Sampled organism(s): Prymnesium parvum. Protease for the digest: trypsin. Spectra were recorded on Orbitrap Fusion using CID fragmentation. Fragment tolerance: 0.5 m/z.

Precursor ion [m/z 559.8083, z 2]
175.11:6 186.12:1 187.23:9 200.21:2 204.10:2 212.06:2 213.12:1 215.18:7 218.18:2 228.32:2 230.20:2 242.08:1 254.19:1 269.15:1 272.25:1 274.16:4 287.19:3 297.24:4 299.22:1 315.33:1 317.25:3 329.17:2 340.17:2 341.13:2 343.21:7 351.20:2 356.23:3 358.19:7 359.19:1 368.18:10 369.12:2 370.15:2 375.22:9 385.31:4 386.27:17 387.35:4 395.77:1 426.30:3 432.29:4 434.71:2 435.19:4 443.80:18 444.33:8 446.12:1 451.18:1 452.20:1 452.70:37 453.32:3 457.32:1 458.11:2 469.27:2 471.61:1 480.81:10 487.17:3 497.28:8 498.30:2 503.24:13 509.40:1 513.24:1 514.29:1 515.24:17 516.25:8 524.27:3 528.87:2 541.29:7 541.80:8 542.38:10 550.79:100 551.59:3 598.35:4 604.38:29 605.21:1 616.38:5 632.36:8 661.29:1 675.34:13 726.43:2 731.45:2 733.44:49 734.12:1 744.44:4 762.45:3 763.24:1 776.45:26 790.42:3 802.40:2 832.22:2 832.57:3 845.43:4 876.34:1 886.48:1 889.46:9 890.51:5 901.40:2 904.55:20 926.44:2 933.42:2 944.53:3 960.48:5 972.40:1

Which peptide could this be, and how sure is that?
ARTDATTIAAK, probability 99%

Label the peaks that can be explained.
385.31 y(4)-NH3
426.30 b(4)-H2O
444.33 b(4)
497.28 b(5)-H2O
498.30 b(5)-H2O 13C
503.24 y(5)
515.24 b(5)
524.27 y(10)++
550.79 precursor-H2O++
598.35 b(6)-H2O
604.38 y(6)
605.21 y(6) 13C
616.38 b(6)
675.34 y(7)
790.42 y(8)
901.40 b(9)
944.53 a(10)

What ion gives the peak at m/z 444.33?
You are looking at b(4) at m/z 444.33, which corresponds to the first 4 residues (ARTD), charge 1+.

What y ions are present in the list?
y5, y6, y7, y8 and y10.